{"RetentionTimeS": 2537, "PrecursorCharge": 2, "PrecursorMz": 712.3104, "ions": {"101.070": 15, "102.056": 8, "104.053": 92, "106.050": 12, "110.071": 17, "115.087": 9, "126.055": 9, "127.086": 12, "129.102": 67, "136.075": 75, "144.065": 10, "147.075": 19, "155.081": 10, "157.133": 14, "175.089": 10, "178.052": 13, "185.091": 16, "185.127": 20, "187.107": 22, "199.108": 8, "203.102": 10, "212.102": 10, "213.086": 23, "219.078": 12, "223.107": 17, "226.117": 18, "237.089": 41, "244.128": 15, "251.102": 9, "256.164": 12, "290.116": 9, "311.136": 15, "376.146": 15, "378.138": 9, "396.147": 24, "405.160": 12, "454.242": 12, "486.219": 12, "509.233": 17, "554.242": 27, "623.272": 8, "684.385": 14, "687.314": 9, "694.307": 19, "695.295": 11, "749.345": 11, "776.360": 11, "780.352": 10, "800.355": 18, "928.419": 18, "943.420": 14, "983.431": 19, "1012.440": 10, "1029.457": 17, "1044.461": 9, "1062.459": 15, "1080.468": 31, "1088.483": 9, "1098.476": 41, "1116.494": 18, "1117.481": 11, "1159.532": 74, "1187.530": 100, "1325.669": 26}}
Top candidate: [+42.0106]-TSYSYRQTSAMS
Conf.: confident
Modifications: acetylation on the N-terminus
Intensity explained: 50%
Cleavages seen: 8 of 11
Source protein: Keratin, type I cytoskeletal 19 (Krt19, P19001)
Observed mass: 1422.606 Da
Residues whose order the peaks leave open: S2-S4, Y5-R6
Matched peaks:
m/z 101.070: Imm-Q
m/z 104.053: Imm-M
m/z 106.050: y1
m/z 136.075: Imm-Y
m/z 144.065: b1
m/z 203.102: a2
m/z 213.086: b2-H2O
m/z 219.078: y2-H2O
m/z 223.107: internal SY-CO
m/z 237.089: y2
m/z 251.102: internal SY
m/z 290.116: y3-H2O
m/z 376.146: b3-H2O
m/z 800.355: b6
m/z 928.419: b7
m/z 943.420: y8
m/z 1012.440: b8-NH3
m/z 1029.457: b8
m/z 1098.476: b9-H2O
m/z 1116.494: b9
m/z 1159.532: a10
m/z 1187.530: b10

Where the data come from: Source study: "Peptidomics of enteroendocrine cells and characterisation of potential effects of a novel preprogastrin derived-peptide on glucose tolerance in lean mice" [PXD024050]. Sample: Mus musculus. Note that the peptides were measured with no protease digestion. The instrument in this experiment was Q Exactive.